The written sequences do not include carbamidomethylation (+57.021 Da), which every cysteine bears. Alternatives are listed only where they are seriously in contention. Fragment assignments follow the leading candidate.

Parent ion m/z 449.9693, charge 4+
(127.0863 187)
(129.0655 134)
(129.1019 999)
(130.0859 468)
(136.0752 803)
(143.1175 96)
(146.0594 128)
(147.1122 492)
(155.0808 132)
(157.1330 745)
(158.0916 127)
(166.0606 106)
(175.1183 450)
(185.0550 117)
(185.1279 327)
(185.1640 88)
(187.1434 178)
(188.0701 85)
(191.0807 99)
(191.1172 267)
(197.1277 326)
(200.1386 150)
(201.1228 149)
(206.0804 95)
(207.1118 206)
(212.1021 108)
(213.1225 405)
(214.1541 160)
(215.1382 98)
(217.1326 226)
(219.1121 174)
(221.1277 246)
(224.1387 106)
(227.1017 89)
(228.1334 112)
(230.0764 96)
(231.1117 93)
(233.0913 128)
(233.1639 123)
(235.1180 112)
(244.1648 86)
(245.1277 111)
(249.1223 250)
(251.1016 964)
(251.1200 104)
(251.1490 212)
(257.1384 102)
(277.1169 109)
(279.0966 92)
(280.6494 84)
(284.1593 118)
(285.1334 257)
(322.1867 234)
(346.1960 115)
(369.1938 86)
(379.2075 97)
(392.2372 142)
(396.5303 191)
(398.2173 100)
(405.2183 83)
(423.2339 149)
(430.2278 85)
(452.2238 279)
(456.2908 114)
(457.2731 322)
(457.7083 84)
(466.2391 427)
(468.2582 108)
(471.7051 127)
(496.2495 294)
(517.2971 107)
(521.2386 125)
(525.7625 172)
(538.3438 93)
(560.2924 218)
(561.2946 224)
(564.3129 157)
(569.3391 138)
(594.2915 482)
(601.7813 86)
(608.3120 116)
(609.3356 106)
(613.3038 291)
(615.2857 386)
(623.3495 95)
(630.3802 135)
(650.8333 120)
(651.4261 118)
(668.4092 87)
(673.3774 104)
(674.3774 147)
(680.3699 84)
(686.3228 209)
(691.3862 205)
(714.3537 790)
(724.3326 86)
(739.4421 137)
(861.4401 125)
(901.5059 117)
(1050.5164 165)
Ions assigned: {"147.1122": "y1 +K", "452.2238": "y8++", "1050.5164": "y9 +F", "525.7625": "y9++", "594.2915": "y10++ +H", "396.5303": "y10+++", "650.8333": "y11++ +I", "279.0966": "b2 +DY", "129.1019": "y1-H2O", "130.0859": "y1-NH3", "251.1016": "a2", "228.1334": "int(GAV)", "398.2173": "int(FIH)", "136.0752": "Y immonium"}
Leading candidate: DYAFIHFEERDGAVK
Chance of being right: 90%
Also possible: none
Elemental formula: C82H117N21O25; Calculated mass: 1795.8529 Da; Precursor mass error: -2.7 ppm; Intensity explained: 27%; Protein: Synaptotagmin binding, cytoplasmic RNA interacting protein (SYNCRIP, A0A671U0E9); Location: 373-387; Protein's organism: Sparus aurata; Measured neutral mass: 1795.848 Da

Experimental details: The material is from Sparus aurata. Recorded for this sample: material: skin mucus; treatment: hypoxia. The digesting enzyme was trypsin. Acquisition was done on Q Exactive.